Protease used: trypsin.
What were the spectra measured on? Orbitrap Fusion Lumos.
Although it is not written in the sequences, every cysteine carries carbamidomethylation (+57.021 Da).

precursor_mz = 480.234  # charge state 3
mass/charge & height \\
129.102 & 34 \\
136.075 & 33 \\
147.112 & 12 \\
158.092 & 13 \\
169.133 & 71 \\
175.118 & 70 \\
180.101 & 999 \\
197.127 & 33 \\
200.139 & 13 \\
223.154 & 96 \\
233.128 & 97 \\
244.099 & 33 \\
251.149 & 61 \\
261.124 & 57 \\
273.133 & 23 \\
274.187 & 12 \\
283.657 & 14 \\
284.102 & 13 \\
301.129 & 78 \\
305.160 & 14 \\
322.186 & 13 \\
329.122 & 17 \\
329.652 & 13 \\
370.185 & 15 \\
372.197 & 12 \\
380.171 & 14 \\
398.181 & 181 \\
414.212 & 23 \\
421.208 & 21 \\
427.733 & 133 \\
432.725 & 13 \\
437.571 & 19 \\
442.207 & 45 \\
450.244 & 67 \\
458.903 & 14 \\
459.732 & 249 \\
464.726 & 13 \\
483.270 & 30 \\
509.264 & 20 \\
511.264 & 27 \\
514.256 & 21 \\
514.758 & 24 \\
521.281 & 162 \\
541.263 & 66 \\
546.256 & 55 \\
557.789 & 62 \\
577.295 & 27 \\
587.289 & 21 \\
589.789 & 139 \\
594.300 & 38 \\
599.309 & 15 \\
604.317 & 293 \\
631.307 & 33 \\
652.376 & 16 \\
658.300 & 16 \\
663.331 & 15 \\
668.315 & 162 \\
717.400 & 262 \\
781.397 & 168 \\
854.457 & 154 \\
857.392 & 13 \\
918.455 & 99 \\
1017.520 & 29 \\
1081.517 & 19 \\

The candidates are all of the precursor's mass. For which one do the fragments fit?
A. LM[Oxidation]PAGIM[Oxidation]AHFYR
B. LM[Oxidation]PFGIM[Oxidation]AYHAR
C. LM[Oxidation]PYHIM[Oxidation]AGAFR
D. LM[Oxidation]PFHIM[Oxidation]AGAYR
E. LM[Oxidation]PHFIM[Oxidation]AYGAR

Answer: C
The counts of b and y ions that match are 5 for A, 5 for B, 14 for C, 5 for D and 5 for E.

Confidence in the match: near certain, 99%
Marked peaks:
| m/z | ion |
|---|---|
| 604.317 | y6-CH4SO |
| 717.400 | y7-CH4SO |
| 459.732 | y8^2 |
| 398.181 | int. PYH |
| 781.397 | y7 |
| 668.315 | y6 |
| 521.281 | y5 |
| 854.457 | y8-CH4SO |
| 589.789 | y10^2 |
| 427.733 | y8-CH4SO^2 |
| 918.455 | y8 |
| 233.128 | a2 |
| 175.118 | y1 |
| 450.244 | y4 |
| 541.263 | y9^2 |
| 557.789 | y10-CH4SO^2 |
| 261.124 | b2 |
| 594.300 | b5-CH4SO |
| 197.127 | b2-CH4SO |
| 136.075 | Imm-Y |
| 1017.520 | y9-CH4SO |
| 511.264 | int. PYHI |
| 414.212 | int. YHI |
| 509.264 | y9-CH4SO^2 |
| 1081.517 | y9 |
| 658.300 | b5 |
| 305.160 | y2-NH3 |
| 458.903 | parent-CH4SO^3 |
| 329.652 | b5^2 |
| 158.092 | y1-NH3 |
| 322.186 | y2 |